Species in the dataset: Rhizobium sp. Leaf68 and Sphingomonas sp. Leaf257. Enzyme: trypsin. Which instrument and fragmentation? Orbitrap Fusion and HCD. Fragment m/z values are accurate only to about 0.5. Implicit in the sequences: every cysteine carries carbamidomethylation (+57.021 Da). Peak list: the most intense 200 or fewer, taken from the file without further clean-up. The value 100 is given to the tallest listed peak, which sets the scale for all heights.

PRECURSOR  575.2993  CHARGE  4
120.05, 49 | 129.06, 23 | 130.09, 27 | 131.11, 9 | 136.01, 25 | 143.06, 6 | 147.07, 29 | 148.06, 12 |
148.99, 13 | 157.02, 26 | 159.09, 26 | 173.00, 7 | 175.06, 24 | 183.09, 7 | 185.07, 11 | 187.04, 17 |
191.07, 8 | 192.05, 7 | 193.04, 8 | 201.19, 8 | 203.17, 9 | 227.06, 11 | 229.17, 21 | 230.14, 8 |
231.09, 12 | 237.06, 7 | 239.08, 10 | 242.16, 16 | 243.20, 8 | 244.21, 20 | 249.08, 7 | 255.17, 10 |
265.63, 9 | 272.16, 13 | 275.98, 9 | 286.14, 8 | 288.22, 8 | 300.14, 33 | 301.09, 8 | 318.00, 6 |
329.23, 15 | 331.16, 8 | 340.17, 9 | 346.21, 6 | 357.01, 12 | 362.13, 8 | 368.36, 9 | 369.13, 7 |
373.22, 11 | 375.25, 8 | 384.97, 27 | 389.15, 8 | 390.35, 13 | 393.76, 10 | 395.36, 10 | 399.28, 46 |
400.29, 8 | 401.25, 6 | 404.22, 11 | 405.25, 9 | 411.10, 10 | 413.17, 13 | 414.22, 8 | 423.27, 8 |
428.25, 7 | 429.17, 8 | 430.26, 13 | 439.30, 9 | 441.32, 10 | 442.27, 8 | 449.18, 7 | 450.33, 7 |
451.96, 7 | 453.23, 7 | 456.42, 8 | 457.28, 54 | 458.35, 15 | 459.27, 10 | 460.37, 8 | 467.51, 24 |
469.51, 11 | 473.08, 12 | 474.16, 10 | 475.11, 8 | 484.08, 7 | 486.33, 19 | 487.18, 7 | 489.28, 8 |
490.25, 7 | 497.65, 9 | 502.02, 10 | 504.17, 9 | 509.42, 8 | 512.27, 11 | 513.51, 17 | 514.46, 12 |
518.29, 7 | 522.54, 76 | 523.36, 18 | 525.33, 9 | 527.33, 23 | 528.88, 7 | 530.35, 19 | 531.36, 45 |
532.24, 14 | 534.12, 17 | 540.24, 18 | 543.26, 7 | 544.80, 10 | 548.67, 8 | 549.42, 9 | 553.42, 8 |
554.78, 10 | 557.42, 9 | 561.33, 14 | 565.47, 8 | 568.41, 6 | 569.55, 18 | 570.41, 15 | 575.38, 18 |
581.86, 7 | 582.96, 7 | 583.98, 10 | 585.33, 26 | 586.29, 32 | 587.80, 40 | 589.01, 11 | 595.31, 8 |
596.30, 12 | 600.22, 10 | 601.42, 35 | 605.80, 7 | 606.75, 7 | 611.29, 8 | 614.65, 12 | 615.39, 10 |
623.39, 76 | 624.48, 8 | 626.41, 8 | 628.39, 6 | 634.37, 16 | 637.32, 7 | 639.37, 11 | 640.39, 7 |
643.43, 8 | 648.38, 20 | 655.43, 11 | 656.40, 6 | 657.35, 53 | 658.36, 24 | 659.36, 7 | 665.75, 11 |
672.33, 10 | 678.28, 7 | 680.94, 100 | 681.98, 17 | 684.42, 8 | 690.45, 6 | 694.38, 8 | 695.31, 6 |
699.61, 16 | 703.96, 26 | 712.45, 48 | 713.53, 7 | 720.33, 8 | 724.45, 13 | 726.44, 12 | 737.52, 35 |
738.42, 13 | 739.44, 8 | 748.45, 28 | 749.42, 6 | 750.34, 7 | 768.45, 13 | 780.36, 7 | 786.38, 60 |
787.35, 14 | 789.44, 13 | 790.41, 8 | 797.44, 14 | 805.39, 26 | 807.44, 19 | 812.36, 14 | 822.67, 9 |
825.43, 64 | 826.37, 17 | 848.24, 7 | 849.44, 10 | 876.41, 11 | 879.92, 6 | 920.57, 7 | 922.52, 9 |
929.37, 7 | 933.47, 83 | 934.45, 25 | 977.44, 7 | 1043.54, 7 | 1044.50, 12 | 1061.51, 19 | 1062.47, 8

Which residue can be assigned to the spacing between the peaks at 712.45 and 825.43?
The spacing comes out at 112.98. That corresponds to leucine or isoleucine (L/I), residue mass 113.08.

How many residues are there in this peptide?
A total of 21 residues.

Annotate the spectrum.
147.07: y1+ +K, 244.21: y2+ +P, 400.29: y3+ +R, 457.28: y4+ +G, 586.29: y5+ +E, 657.35: y6+ +A, 786.38: y7+ +E, 933.47: y8+ +F, 1061.51: y9+ +Q, 531.36: y9++, 587.80: y10++ +L, 623.39: y11++ +A, 680.94: y12++ +D, 737.52: y13++ +L, 822.67: y15++ +GL, 879.92: y16++ +D, 203.17: b2+ +TT, 540.24: b5+ +THV, 712.45: b7+ +DG, 825.43: b8+ +L, 527.33: b10++ +LD, 129.06: y1-H2O+, 130.09: y1-NH3+, 439.30: y4-H2O+, 639.37: y6-H2O+, 1043.54: y9-H2O+, 1044.50: y9-NH3+, 185.07: b2-H2O+, 286.14: b3-H2O+, 637.32: b6-H2O+, 807.44: b8-H2O+, 175.06: a2+, 413.17: b8++ or a4+, 120.05: immonium F, 458.35: y4+ 13C, 658.36: y6+ 13C, 713.53: b7+ 13C, 787.35: y7+ 13C, 826.37: b8+ 13C, 934.45: y8+ 13C, 1062.47: y9+ 13C

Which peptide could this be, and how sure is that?
TTTHVDGLLDALQFEAEGRPK (very high)

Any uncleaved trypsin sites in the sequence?
None were missed.

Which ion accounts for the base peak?
It is y12++ at m/z 680.94: the last 12 residues (DALQFEAEGRPK), charge 2+.